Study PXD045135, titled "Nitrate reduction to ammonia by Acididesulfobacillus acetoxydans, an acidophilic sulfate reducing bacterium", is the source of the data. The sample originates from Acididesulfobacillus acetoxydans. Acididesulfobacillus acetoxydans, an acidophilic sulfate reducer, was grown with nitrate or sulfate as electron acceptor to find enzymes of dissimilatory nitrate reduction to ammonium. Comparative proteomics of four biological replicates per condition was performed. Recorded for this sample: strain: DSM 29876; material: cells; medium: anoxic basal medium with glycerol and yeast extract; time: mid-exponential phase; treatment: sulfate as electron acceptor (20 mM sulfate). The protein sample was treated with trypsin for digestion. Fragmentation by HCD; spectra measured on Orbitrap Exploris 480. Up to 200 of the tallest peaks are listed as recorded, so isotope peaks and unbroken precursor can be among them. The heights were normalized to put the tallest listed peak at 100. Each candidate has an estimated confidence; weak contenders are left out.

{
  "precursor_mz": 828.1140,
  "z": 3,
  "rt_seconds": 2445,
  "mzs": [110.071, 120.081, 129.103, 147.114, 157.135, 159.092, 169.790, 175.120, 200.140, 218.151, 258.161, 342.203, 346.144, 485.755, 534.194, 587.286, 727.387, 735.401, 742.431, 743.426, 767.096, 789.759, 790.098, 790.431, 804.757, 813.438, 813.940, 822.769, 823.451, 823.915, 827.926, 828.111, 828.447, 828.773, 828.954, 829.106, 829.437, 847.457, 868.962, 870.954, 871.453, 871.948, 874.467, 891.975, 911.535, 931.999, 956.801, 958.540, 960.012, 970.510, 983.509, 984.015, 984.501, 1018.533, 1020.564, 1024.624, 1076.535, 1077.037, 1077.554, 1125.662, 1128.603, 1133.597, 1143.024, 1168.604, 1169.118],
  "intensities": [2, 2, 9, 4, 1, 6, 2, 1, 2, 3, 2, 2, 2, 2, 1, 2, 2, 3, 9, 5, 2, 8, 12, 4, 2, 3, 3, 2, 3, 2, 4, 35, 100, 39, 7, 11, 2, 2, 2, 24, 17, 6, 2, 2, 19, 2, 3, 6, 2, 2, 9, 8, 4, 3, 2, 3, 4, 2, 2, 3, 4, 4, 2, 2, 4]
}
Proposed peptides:
1. DLRSDLAQALTERVGDPQWLAK, 0.90
PTMs: none; Calculated monoisotopic mass: 2481.2976 Da; Matched intensity: 58%; Bonds covered: 10 of 21; Organism: Acididesulfobacillus acetoxydans; Order not shown by the fragments: D1-D5, A7-A9, L10-R13, V14-G15, P17-Q18
Peak assignments:
mz,ion
129.103,y(1)-H2O
147.114,y(1)
159.092,Imm-W
200.140,y(2)-H2O
218.151,y(2)
485.755,b(9) 2+
587.286,b(5)
735.401,b(13) 2+
742.431,y(6)
813.438,b(15) 2+
813.940,b(15) 2+ iso1
828.111,precursor 3+
828.447,precursor 3+ iso1
847.457,y(15)-H2O 2+
870.954,b(16) 2+
871.453,b(16) 2+ iso1
871.948,b(16) 2+ iso2
891.975,y(16) 2+
970.510,b(9)
983.509,b(18) 2+
984.015,b(18) 2+ iso1
1076.535,b(19) 2+
1077.037,b(19) 2+ iso1
1168.604,b(21) 2+